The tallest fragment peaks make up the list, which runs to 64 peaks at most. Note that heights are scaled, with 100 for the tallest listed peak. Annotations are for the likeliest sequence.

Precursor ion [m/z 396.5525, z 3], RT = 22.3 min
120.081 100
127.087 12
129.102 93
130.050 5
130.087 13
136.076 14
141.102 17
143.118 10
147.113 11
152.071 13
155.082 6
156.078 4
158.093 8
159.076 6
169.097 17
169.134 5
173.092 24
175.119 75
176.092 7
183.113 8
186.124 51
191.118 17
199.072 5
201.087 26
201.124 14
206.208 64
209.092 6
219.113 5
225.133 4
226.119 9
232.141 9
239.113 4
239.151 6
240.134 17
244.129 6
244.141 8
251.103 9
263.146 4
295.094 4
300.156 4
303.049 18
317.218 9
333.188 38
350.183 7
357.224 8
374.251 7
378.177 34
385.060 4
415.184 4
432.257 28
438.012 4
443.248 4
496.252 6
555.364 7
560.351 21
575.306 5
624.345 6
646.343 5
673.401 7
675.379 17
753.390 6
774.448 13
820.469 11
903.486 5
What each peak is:
ion	m/z
y1 +R	175.119
y2 +G	232.141
y3 +T	333.188
y4 +V	432.257
y5 +K	560.351
y6 +D	675.379
y7 +V	774.448
y8 +E	903.486
y1-NH3	158.093
y8-H2O 2+	443.248
a2	186.124
int VAE	300.156
int AEVD	415.184
Top candidate: NVAEVDKVTGR, 99%
Error: +4.3 ppm | Share of listed intensity explained: 28% | From protein: Small ribosomal subunit protein eS21 (RPS21, P63220) | Termini: one end was not made by the enzyme | Residues whose order the peaks leave open: N1-A3

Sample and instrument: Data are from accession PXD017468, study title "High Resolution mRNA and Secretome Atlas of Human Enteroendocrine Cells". The sample was taken from Homo sapiens. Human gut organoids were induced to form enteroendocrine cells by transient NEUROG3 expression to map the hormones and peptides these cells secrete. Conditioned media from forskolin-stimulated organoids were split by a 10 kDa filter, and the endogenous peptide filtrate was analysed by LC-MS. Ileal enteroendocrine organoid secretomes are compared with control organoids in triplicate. Conditions of this sample: material: organoid conditioned medium; treatment: forskolin; dose: 10 µM; time: 24 h secretion after 5 days differentiation; extract: 10 kDa filtrate, endogenous peptides. Digestion: trypsin. Instrument used: Q Exactive HF. Fragmentation used: HCD.